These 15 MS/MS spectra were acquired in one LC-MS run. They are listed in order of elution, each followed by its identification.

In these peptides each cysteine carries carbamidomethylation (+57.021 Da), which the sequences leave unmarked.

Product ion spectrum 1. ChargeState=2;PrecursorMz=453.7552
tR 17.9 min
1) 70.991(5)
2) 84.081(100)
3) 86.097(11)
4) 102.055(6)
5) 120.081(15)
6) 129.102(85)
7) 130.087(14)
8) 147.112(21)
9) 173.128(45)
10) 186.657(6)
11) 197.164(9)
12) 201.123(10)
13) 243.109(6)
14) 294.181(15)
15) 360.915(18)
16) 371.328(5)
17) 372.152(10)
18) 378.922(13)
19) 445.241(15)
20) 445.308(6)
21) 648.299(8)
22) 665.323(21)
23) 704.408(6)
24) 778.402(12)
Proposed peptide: KINQEFK, very strong, 99%
Fragment ions:
y_1 147.112
y_2 294.181
y_5 665.323
y_6 778.402
y_1-18 129.102
y_1-17 130.087
y_5-17 648.299
parent-17^2+ 445.241
int. NQE 372.152
imm. K-17 84.081
imm. L/I 86.097
imm. E 102.055
imm. F 120.081

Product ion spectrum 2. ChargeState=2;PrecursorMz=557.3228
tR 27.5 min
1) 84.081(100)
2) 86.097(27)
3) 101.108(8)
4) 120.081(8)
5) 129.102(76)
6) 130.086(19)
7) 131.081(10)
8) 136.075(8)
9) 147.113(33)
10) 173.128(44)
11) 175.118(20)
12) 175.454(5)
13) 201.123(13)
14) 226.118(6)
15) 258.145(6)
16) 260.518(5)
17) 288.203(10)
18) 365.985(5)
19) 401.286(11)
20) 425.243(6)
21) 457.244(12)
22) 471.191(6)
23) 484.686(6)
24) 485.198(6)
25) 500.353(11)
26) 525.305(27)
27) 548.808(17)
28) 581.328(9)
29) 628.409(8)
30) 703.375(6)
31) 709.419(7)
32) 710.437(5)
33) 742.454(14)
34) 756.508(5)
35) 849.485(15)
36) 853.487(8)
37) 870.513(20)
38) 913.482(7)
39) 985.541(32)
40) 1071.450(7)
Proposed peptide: KDQNQVILR, very strong, 99%
Fragment ions:
y_1 175.118
y_2 288.203
y_3 401.286
y_4 500.353
y_5 628.409
y_6 742.454
y_7 870.513
y_8 985.541
y_7-17 853.487
b_2-18 226.118
a_1 101.108
parent-17^2+ 548.808
imm. K-17 84.081
imm. L/I 86.097

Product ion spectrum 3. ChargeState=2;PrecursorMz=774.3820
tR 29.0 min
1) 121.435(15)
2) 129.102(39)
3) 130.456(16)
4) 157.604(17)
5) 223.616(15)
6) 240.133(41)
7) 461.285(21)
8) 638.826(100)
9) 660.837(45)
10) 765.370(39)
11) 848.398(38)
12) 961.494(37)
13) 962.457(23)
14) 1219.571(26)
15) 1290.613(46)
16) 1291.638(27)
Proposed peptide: EKAEEIEEEARSK, strong, 90%
Fragment ions:
y_4 461.285
y_7 848.398
y_8 961.494
y_10 1219.571
y_11 1290.613
y_1-18 129.102
b_2-18 240.133
parent-18^2+ 765.370

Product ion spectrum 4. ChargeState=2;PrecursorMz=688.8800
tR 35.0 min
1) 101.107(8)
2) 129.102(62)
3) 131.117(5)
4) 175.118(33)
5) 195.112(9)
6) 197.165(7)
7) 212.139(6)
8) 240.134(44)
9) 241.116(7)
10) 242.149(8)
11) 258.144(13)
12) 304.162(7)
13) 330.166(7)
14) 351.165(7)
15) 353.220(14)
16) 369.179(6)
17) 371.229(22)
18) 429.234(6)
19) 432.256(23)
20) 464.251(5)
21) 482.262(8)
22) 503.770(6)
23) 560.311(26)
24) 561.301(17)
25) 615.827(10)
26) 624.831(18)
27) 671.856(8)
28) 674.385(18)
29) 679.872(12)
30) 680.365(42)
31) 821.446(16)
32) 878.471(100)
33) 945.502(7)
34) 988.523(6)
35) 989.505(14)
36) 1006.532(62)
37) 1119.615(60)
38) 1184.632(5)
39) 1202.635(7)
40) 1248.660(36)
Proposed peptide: KEIQGFIEKER, very strong, 99%
Fragment ions:
y_1 175.118
y_2 304.162
y_3 432.256
y_4 561.301
y_5 674.385
y_6 821.446
y_7 878.471
y_8 1006.532
y_8^2+ 503.770
y_9 1119.615
y_9^2+ 560.311
y_10 1248.660
y_10^2+ 624.831
b_2 258.144
b_3 371.229
b_8 945.502
b_10 1202.635
y_8-18 988.523
y_8-17 989.505
y_10-18^2+ 615.827
b_2-18 240.134
b_2-17 241.116
b_3-18 353.220
b_4-17 482.262
b_8-18^2+ 464.251
b_10-18 1184.632
a_1 101.107
parent-18^2+ 679.872
parent-17^2+ 680.365
int. IQ 242.149

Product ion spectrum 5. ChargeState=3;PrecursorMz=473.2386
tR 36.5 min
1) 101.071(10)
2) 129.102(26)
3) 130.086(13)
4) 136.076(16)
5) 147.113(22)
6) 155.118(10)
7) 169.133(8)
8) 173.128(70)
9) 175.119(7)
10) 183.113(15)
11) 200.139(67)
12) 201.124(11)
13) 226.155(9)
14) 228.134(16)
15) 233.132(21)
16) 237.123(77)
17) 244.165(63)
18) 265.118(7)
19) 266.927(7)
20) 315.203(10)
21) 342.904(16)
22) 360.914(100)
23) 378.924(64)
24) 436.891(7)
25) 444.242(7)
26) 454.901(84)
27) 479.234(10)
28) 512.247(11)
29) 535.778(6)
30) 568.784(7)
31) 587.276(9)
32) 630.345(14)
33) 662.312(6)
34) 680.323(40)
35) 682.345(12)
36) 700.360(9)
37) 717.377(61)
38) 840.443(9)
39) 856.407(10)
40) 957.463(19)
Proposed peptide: TVM[+15.9949]ITGDHVETAK, strong, 90%
Fragment ions:
y_1 147.113
y_8 856.407
y_9 957.463
y_9^2+ 479.234
y_10^2+ 535.778
b_2 201.124
y_1-18 129.102
y_1-17 130.086
y_2-18 200.139
b_2-18 183.113
a_2 173.128

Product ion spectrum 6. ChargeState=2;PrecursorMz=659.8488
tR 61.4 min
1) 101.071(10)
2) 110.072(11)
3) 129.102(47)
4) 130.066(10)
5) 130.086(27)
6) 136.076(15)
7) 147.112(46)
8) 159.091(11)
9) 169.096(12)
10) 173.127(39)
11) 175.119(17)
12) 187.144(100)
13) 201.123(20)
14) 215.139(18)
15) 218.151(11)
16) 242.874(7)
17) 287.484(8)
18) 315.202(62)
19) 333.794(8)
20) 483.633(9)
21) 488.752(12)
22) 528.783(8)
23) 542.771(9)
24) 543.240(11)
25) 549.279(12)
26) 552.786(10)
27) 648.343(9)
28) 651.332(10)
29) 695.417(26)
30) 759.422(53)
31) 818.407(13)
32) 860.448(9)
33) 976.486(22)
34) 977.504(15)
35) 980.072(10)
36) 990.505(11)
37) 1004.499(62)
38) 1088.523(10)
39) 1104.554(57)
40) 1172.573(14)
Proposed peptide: TINGERFWPAK, very strong, 99%
Fragment ions:
y_1 147.112
y_2 218.151
y_3 315.202
y_5 648.343
y_8 990.505
y_9 1104.554
y_9^2+ 552.786
b_2 215.139
b_7 818.407
b_8 1004.499
b_10 1172.573
y_1-18 129.102
y_1-17 130.086
y_2-17 201.123
b_9-17^2+ 542.771
a_2 187.144
parent-17^2+ 651.332
int. PA 169.096
imm. W 159.091

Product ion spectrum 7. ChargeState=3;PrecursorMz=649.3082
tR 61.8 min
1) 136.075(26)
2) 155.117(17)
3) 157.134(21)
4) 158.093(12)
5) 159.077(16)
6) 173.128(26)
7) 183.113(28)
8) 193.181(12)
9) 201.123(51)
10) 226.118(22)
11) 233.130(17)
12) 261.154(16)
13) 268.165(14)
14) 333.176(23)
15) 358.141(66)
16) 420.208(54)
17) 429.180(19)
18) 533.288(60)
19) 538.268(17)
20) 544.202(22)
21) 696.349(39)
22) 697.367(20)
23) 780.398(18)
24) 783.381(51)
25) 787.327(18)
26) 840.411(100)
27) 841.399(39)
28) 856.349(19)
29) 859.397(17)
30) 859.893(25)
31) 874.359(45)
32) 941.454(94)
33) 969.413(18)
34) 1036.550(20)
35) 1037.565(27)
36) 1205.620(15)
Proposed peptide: EVM[+15.9949]ADKDSLTGSYLSGEK, strong, 90%
Fragment ions:
y_3 333.176
y_4 420.208
y_5 533.288
y_6 696.349
y_7 783.381
y_8 840.411
y_9 941.454
y_16^2+ 859.397
y_10-18 1036.550
b_3-18 358.141
b_4-18 429.180
b_5-18 544.202
b_7-18 787.327
b_8-18 874.359
a_2 201.123
int. TG 159.077
imm. Y 136.075
y_16^2+ 13C 859.893

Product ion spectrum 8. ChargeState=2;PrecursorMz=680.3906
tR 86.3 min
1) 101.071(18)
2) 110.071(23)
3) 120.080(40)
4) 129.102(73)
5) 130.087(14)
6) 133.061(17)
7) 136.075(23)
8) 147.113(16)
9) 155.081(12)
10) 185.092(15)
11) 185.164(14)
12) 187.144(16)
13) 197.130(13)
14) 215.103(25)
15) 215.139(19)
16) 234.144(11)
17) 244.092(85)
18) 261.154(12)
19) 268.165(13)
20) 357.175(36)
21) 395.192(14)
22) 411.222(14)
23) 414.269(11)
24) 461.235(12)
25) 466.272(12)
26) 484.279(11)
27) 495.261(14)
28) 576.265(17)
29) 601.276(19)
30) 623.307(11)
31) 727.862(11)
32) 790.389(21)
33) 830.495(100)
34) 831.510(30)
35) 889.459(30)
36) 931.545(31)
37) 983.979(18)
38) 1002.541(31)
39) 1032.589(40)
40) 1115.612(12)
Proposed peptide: VDITTPSVTVISK, very strong, 99%
Fragment ions:
y_1 147.113
y_2 234.144
y_8 830.495
y_9 931.545
y_9^2+ 466.272
y_10 1032.589
b_2 215.103
y_1-18 129.102
y_1-17 130.087
b_4-18 411.222

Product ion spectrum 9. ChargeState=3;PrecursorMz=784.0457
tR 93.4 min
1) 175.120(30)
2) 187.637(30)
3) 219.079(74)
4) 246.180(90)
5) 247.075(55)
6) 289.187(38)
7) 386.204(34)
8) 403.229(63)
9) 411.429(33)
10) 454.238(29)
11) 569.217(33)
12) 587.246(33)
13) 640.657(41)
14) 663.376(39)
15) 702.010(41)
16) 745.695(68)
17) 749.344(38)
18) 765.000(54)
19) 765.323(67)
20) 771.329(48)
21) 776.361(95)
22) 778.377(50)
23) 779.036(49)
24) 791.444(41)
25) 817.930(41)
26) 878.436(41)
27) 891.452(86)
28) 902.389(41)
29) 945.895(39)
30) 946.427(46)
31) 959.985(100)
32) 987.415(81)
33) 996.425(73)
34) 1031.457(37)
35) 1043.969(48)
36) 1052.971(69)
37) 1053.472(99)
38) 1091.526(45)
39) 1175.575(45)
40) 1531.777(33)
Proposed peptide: DMGQHFTNMISIDRDETIVK, strong, 90%
Fragment ions:
y_2 246.180
y_14^2+ 817.930
y_15^2+ 891.452
y_16^2+ 959.985
y_19^3+ 745.695
b_2 247.075
b_5 569.217
b_16^2+ 945.895
b_17^2+ 996.425
b_18^2+ 1052.971
b_17-18^2+ 987.415
b_18-18^2+ 1043.969
a_2 219.079
parent-17^3+ 778.377
b_18^2+ 13C 1053.472

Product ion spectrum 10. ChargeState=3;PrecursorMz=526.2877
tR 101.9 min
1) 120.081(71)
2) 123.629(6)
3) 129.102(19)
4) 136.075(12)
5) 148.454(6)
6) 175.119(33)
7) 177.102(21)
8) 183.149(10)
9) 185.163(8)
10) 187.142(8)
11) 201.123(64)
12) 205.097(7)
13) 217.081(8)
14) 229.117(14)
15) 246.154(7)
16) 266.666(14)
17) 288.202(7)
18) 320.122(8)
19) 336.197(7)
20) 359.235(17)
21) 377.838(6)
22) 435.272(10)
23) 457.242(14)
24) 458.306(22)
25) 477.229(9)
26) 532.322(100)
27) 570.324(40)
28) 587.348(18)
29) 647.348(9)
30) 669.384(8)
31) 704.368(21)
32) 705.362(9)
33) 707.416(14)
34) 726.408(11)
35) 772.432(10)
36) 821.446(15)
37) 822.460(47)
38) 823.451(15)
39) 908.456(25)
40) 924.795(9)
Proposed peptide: NKVDIVGFGDPIFR, very strong, 99%
Fragment ions:
y_1 175.119
y_3 435.272
y_4 532.322
y_4^2+ 266.666
y_5 647.348
y_6 704.368
y_8 908.456
b_4 457.242
b_5 570.324
b_6 669.384
b_7 726.408
int. GF-28 177.102
int. DI-28 201.123
int. GF 205.097
int. DI 229.117
int. FGD 320.122
imm. F 120.081

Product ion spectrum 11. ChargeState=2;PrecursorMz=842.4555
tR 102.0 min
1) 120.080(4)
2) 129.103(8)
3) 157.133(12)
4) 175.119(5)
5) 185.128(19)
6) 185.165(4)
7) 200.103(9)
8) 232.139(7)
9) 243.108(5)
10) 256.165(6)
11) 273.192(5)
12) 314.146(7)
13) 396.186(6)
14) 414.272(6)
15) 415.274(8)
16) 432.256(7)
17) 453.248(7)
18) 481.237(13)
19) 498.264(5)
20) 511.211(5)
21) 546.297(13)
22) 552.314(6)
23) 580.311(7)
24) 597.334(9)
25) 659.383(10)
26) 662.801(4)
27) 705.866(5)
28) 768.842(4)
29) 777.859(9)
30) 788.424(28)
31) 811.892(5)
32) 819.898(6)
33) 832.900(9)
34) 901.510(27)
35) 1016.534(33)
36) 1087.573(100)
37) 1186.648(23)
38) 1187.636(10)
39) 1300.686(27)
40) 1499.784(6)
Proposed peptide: ALAQNVADIEINSLGR, very strong, 99%
Fragment ions:
y_1 175.119
y_2 232.139
y_4 432.256
y_5 546.297
y_6 659.383
y_7 788.424
y_8 901.510
y_9 1016.534
y_10 1087.573
y_11 1186.648
y_12 1300.686
y_14 1499.784
b_2 185.128
b_3 256.165
b_5 498.264
b_6 597.334
y_13-18^2+ 705.866
b_5-17 481.237
b_6-17 580.311
a_2 157.133
int. AQ 200.103
int. QN 243.108
int. AQN 314.146

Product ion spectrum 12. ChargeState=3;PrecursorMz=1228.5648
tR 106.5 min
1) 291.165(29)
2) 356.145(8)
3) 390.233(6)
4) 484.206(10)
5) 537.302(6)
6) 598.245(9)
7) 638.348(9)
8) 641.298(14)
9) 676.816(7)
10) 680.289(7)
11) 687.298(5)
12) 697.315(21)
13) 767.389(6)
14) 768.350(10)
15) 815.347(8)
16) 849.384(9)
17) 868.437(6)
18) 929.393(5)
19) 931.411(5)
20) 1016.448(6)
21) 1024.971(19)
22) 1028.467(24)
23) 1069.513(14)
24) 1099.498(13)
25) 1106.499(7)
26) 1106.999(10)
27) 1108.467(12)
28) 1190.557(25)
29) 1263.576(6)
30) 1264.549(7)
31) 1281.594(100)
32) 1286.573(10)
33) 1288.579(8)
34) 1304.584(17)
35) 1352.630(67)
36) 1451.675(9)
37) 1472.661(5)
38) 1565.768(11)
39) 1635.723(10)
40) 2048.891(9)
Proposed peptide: GQYQAGMIDGSPVPAYPEEQNVAPDSNTETFVSGK, strong, 90%
Fragment ions:
y_3 291.165
y_4 390.233
y_5 537.302
y_6 638.348
y_7 767.389
y_8 868.437
y_10 1069.513
y_12 1281.594
y_12^2+ 641.298
y_13 1352.630
y_13^2+ 676.816
y_19^2+ 1024.971
y_20^2+ 1106.499
y_22^2+ 1190.557
b_8 849.384
b_11 1108.467
b_13 1304.584
b_16 1635.723
y_12-18 1263.576
y_19-17^2+ 1016.448
b_13-18 1286.573
int. PEE 356.145
int. PEEQ 484.206
int. PEEQN 598.245
int. PAYPEE 687.298
int. PEEQNV 697.315
y_20^2+ 13C 1106.999

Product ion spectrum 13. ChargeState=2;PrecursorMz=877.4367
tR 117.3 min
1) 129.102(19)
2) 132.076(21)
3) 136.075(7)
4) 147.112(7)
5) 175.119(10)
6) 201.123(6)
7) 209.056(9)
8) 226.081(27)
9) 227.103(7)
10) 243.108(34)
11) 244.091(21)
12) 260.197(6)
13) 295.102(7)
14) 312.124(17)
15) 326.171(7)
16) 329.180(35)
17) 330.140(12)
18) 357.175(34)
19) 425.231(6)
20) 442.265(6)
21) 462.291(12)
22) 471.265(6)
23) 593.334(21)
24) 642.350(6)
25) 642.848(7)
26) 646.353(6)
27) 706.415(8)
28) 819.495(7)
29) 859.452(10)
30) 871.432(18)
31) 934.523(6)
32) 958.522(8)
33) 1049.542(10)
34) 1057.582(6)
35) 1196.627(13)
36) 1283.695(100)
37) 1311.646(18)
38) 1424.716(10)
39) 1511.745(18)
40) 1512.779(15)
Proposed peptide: NQSLDFDDLIMTTIK, very strong, 99%
Fragment ions:
y_1 147.112
y_2 260.197
y_4 462.291
y_5 593.334
y_6 706.415
y_7 819.495
y_8 934.523
y_9 1049.542
y_10 1196.627
y_11 1311.646
y_12 1424.716
y_13 1511.745
b_2 243.108
b_3 330.140
y_1-18 129.102
b_2-17 226.081
b_3-18 312.124
int. QSL 329.180
Probably mixed in: AGDIIPEVVNVLTEQR (2+, m/z 876.98): y_1 175.119, b_3 244.091, b_4 357.175, y_5 646.353, y_11 1283.695

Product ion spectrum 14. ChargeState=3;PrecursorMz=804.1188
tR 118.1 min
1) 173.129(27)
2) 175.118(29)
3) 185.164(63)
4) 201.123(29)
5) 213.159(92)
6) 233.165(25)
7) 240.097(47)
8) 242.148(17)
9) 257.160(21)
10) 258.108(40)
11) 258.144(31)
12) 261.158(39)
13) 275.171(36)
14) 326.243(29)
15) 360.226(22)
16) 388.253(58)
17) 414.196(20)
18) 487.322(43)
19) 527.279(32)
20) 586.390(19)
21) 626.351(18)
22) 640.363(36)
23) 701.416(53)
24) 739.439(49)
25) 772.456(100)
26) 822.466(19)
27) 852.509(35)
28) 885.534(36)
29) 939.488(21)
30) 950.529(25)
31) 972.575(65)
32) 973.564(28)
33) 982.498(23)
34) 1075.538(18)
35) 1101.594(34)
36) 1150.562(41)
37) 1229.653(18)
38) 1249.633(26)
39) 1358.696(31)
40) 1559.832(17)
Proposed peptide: VLLAGDAVITVEQESLADVVIQK, very strong, 99%
Fragment ions:
y_2 275.171
y_3 388.253
y_4 487.322
y_5 586.390
y_6 701.416
y_7 772.456
y_8 885.534
y_9 972.575
y_10 1101.594
y_11 1229.653
y_12 1358.696
b_2 213.159
b_3 326.243
b_7 640.363
b_8 739.439
b_9 852.509
y_2-18 257.160
y_2-17 258.144
a_2 185.164
int. TV-28 173.129
int. TV 201.123
int. EQ-18 240.097
int. IQ 242.148
int. EQ 258.108

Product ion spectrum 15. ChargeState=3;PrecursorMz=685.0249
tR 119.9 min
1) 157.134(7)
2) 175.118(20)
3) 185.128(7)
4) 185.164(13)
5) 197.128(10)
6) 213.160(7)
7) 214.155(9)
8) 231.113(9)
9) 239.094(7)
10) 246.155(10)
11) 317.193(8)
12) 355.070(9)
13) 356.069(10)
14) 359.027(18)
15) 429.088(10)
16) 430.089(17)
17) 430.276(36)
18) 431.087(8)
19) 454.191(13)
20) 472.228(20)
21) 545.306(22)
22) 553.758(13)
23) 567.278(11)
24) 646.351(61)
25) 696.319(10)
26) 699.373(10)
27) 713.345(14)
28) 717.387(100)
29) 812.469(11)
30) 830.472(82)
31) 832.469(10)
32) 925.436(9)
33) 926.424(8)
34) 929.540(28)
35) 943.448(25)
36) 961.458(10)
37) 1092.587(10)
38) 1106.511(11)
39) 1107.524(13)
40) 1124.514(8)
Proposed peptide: QINDLEFTYVIATDLAAR, very strong, 99%
Fragment ions:
y_1 175.118
y_2 246.155
y_3 317.193
y_4 430.276
y_5 545.306
y_6 646.351
y_7 717.387
y_8 830.472
y_9 929.540
b_6 713.345
b_8 961.458
b_9 1124.514
y_7-18 699.373
b_4-17 454.191
b_5-17 567.278
b_6-17 696.319
b_8-18 943.448
b_9-18 1106.511
a_2 214.155
int. IA-28 157.134
int. IA 185.128
int. VI-28 185.164
int. VI 213.160
b_9-18 13C 1107.524

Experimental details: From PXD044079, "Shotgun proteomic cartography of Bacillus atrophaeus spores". The origin of the sample is Bacillus atrophaeus ATCC 9372. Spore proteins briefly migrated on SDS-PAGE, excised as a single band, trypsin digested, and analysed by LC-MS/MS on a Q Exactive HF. The sample: strain: ATCC 9372; material: spores; extract: SDS-PAGE single band, trypsin digest. Proteolysis was carried out with trypsin. The mass spectrometer used for acquisition was Q Exactive HF.